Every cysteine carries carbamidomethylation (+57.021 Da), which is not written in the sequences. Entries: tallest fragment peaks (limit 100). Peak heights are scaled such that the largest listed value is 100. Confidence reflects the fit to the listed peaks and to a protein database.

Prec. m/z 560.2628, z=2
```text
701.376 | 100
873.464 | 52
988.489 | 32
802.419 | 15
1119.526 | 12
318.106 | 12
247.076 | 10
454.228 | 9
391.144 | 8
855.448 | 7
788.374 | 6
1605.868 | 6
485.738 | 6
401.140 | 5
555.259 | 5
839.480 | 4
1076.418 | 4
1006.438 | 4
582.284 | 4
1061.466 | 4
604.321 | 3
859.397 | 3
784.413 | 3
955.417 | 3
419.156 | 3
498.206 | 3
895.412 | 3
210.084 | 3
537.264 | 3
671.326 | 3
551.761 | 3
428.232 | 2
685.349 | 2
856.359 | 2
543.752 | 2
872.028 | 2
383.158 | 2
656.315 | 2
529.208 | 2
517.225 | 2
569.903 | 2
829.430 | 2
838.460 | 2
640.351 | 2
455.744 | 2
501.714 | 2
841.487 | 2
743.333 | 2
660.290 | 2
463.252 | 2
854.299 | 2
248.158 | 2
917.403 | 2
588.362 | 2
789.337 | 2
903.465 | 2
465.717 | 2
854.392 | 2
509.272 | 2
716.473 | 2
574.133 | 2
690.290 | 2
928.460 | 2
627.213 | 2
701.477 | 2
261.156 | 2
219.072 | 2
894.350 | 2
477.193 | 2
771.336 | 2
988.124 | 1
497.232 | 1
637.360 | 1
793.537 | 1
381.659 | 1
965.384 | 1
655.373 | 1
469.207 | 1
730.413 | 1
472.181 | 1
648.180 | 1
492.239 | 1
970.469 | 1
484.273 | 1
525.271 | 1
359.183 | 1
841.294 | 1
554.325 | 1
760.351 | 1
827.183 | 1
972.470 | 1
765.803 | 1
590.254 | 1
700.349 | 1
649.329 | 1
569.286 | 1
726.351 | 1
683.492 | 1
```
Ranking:
- MDATPNLETK (prob. 99%)
Modifications: none
Molecular formula: C46H78N12O18S
Mass error: -14.9 ppm
Explained intensity: 64%
Cleavages seen: 7 of 9
From protein: PCI domain-containing protein (PDIGIT_LOCUS8733, A0A9W4UFS5)
Cleavage: one end was not made by the enzyme
Order taken from the database: N6-L7, T9-K10
What each peak is: 248.158 is y2, 604.321 is y5, 701.376 is y6, 802.419 is y7, 873.464 is y8, 988.489 is y9, 247.076 is b2, 318.106 is b3, 419.156 is b4, 743.333 is b7, 359.183 is y3-H2O, 784.413 is y7-H2O, 855.448 is y8-H2O, 428.232 is y8-H2O 2+, 970.469 is y9-H2O, 485.738 is y9-H2O 2+, 401.140 is b4-H2O, 498.206 is b5-H2O, 955.417 is b9-H2O, 551.761 is p-NH3 2+, 1119.526 is p, 454.228 is internal PNLE

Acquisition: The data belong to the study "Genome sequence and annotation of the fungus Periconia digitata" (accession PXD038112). organism=Periconia digitata. Sample conditions: strain: Y3 (CNCM I-4278); material: mycelium. Digestion enzyme: trypsin. Instrument for these spectra: timsTOF Pro.